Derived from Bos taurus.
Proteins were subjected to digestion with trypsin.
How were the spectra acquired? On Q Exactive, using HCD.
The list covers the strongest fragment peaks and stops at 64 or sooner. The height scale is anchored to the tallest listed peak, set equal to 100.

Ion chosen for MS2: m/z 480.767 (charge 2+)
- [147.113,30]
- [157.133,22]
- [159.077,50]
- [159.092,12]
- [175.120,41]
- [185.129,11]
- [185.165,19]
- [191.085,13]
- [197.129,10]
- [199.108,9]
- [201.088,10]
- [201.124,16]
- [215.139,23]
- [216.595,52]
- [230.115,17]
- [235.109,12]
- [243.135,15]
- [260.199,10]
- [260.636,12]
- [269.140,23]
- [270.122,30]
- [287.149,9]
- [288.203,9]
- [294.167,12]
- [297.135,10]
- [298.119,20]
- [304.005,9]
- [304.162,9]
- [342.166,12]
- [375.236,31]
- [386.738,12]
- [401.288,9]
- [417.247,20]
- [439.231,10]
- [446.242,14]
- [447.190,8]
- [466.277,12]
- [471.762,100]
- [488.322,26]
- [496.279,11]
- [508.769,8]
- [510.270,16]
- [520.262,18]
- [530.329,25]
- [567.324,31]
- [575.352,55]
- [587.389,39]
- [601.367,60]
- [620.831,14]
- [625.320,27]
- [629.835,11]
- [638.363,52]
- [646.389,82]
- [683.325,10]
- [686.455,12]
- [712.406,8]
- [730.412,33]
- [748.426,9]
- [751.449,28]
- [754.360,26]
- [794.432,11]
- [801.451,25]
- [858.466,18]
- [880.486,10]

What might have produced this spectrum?
QWASLSLR (confident)

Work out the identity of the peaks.
y1 175.120
y2 288.203
y3 375.236
y4 488.322
y5 575.352
y6 646.389
b2-H2O 297.135
b2-NH3 298.119
a2 287.149
p-H2O++ 471.762
Imm-W 159.092
Likely also present: M(ox)ALDIEIATYRK, 3+, precursor 480.59. Ions: y1 147.113, b4 447.190, y3 466.277, y4 567.324, y5 638.363, y6 751.449, y7 880.486